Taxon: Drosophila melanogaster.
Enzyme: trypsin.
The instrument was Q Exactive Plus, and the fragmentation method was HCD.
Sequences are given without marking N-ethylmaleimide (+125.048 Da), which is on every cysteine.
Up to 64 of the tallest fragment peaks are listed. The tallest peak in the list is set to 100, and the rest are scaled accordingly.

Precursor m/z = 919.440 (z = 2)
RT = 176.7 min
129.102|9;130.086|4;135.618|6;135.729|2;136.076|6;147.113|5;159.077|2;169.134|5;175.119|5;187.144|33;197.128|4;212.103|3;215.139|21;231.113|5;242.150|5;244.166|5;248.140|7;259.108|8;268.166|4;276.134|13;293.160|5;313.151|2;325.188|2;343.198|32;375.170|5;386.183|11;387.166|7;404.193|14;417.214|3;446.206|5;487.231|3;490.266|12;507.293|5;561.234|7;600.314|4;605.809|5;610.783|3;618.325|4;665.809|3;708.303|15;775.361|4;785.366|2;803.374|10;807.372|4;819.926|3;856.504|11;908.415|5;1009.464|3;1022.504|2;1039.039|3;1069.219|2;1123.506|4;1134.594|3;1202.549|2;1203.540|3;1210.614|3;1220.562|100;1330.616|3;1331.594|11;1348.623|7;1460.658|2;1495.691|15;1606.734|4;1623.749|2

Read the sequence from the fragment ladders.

The precursor ion (m/z 919.440, charge 2+) has a neutral mass of 1836.865 Da.

y ladder, starting at 19.018 for water plus a proton, read from the C-terminus:
y1 147.113: +128.095 = K
y2 375.170: +228.057 = C(+125.05)
y3 446.206: +71.036 = A
y4 561.234: +115.028 = D
y5 708.303: +147.069 = F
y6 807.372: +99.069 = V
y7 908.415: +101.043 = T
y8 1009.464: +101.049 = T
y9 1123.506: +114.042 = N
y10 1220.562: +97.056 = P
y11 1348.623: +128.061 = Q
y12 1495.691: +147.068 = F
y13 1623.749: +128.058 = Q
Between the last y ion and the whole peptide (MH+): 214.12 = a gap that fits L/I + T (order open)

b ladder as read from the N-terminus, with a proton (1.007) as the base:
b2 215.139: +214.132 = a gap that fits L/I + T (order open)
b3 343.198: +128.059 = Q
b4 490.266: +147.068 = F
b5 618.325: +128.059 = Q

From these steps alone: <214.132>QFQPNTTVFDACK.

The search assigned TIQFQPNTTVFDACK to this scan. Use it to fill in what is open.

TI accounts for the 214.132 gap (calc. 214.132).
Peptide mass: 1836.872 Da (calculated).

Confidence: 99%
Fragment assignments: [(129.102, "y1-H2O"), (130.086, "y1-NH3"), (147.113, "y1"), (187.144, "a2"), (197.128, "b2-H2O"), (212.103, "internal PN"), (215.139, "b2"), (242.150, "internal IQ"), (248.140, "internal QF-CO"), (276.134, "internal QF"), (313.151, "internal PNT"), (325.188, "b3-H2O"), (343.198, "b3"), (375.170, "y2"), (404.193, "internal QFQ"), (446.206, "y3"), (487.231, "internal FQPN"), (490.266, "b4"), (561.234, "y4"), (600.314, "b5-H2O"), (610.783, "y10^2+"), (618.325, "b5"), (665.809, "y11-H2O^2+"), (708.303, "y5"), (803.374, "y13-H2O^2+"), (807.372, "y6"), (908.415, "y7"), (1009.464, "y8"), (1123.506, "y9"), (1202.549, "y10-H2O"), (1203.540, "y10-NH3"), (1220.562, "y10"), (1330.616, "y11-H2O"), (1331.594, "y11-NH3"), (1348.623, "y11"), (1495.691, "y12"), (1606.734, "y13-NH3"), (1623.749, "y13")]